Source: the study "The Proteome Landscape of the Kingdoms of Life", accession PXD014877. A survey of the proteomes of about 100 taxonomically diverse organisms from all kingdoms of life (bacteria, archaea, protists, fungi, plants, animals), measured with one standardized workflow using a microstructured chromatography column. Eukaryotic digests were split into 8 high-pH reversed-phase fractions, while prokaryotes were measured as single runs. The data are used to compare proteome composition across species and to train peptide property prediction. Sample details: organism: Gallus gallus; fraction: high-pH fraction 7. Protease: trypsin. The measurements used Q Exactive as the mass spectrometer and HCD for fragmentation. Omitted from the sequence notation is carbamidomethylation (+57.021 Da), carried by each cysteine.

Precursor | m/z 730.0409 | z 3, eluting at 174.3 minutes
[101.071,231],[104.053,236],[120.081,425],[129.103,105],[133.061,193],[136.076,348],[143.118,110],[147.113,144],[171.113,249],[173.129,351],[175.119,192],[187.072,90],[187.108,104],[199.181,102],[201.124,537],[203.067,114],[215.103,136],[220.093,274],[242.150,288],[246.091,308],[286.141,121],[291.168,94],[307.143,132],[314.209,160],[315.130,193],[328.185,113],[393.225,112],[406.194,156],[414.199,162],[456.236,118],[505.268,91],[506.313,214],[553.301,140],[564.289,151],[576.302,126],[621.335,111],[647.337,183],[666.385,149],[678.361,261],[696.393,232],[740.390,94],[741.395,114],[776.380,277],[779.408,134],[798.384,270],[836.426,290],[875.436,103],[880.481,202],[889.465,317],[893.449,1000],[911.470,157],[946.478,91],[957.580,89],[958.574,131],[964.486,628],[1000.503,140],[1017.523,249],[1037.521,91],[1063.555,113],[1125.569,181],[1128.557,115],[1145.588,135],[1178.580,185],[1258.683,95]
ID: MNPSPGTLLVDVAGGTGDIAFR 99%
Modified residues: none
Calculated monoisotopic mass: 2187.0994 Da
Precursor mass error: +0.7 ppm
Matched intensity: 42%
Backbone bonds with an ion: 14 of 21
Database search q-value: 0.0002
Source protein: 2-methoxy-6-polyprenyl-1,4-benzoquinol methylase, mitochondrial (COQ5, Q5ZLL5)
Protein positions: 85-106
Protein's organism: Gallus gallus
Matched peaks:
175.119,y1 +R
393.225,y3 +AF
506.313,y4 +I
621.335,y5 +D
678.361,y6 +G
779.408,y7 +T
836.426,y8 +G
893.449,y9 +G
964.486,y10 +A
1063.555,y11 +V
1178.580,y12 +D
246.091,b2 +MN
798.384,b8
911.470,b9 +L
1125.569,b11 +VD
875.436,y9-H2O
946.478,y10-H2O
286.141,int DVA
328.185,int LVD
553.301,int PSPGTL
104.053,imm(M)
120.081,imm(F)
Probably co-isolated: SLLQQLEAAVDSGK, 2+, precursor 729.89. Ions: y1 147.113, b2 201.124, y3 291.168, b3 314.209, y4 406.194, y6 576.302, y7 647.337, y8 776.380, y9 889.465, y10 1017.523, y11 1145.588